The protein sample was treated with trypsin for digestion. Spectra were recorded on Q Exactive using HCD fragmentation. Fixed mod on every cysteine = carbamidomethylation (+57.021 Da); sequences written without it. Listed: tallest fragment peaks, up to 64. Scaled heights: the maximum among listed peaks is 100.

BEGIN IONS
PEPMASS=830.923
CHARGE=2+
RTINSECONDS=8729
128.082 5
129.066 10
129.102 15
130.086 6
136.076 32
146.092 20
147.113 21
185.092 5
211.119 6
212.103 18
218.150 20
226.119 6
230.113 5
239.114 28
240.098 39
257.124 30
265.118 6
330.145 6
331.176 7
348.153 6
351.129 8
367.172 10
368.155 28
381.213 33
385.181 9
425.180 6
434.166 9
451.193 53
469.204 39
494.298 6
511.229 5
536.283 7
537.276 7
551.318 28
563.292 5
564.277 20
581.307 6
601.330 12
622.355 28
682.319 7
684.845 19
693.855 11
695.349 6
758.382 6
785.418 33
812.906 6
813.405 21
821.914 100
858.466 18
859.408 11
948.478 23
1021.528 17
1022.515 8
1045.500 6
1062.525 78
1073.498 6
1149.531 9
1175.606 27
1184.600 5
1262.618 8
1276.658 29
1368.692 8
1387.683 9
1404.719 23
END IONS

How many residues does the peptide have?
14 residues long.

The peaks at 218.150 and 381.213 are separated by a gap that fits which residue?
The interval measures 163.063 and matches tyrosine (Y), residue mass 163.063.

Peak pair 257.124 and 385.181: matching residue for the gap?
Gap: 128.057 | Match: glutamine (Q) | Residue mass: 128.059

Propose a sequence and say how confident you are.
* QQQTINYYAGLYAK (near certain)

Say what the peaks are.
  129.066 AG internal
  129.102 y(1)-H2O+
  130.086 y(1)-NH3+
  136.076 Imm-Y
  147.113 y(1)+
  212.103 QT-H2O internal
  218.150 y(2)+
  230.113 QT internal
  239.114 b(2)-H2O+
  240.098 b(2)-NH3+
  257.124 b(2)+
  367.172 b(3)-H2O+
  368.155 b(3)-NH3+
  381.213 y(3)+
  385.181 b(3)+
  469.204 b(4)-NH3+
  494.298 y(4)+
  551.318 y(5)+
  581.307 b(5)-H2O+
  622.355 y(6)+
  693.855 y(12)-H2O++
  695.349 b(6)-H2O+
  758.382 y(13)-NH3++
  785.418 y(7)+
  821.914 parent-H2O++
  948.478 y(8)+
  1045.500 y(9)-NH3+
  1062.525 y(9)+
  1149.531 b(10)-H2O+
  1175.606 y(10)+
  1262.618 b(11)-H2O+
  1276.658 y(11)+
  1387.683 y(12)-NH3+
  1404.719 y(12)+

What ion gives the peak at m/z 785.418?
m/z 785.418 is y(7)+: the last 7 residues (YAGLYAK), charge 1+.